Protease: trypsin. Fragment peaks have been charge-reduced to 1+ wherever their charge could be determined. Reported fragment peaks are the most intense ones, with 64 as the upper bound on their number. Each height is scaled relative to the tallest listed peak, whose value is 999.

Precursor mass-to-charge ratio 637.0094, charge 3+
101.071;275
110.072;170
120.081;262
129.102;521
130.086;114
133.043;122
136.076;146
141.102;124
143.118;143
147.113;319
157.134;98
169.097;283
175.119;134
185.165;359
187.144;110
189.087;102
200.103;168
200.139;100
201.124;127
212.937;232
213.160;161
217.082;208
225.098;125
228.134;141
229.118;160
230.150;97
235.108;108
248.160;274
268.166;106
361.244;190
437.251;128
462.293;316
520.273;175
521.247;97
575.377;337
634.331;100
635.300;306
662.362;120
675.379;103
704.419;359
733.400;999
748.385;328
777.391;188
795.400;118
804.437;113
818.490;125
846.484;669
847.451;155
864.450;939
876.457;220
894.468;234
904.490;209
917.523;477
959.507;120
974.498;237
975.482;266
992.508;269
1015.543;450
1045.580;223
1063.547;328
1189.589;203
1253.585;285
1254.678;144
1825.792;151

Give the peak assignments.
147.113 is y1, 248.160 is y2, 361.244 is y3, 462.293 is y4, 575.377 is y5, 704.419 is y6, 864.450 is y7, 992.508 is y8, 1063.547 is y9, 213.160 is b2, 437.251 is b4, 662.362 is b6, 733.400 is b7, 846.484 is b8, 917.523 is b9, 1045.580 is b10, 129.102 is y1-H2O, 130.086 is y1-NH3, 230.150 is y2-H2O, 974.498 is y8-H2O, 975.482 is y8-NH3, 185.165 is a2, 818.490 is a8, 200.103 is internal QA, 201.124 is internal IS, 225.098 is internal SH, 101.071 is Imm-Q, 110.072 is Imm-H, 133.043 is Imm-C(cam)

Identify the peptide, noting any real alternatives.
  VISHPQALAQC(+57.02)ELTLTK	secure, 99%

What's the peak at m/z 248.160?
Peak m/z 248.160 -> y2: the last 2 residues (TK), charge 1+.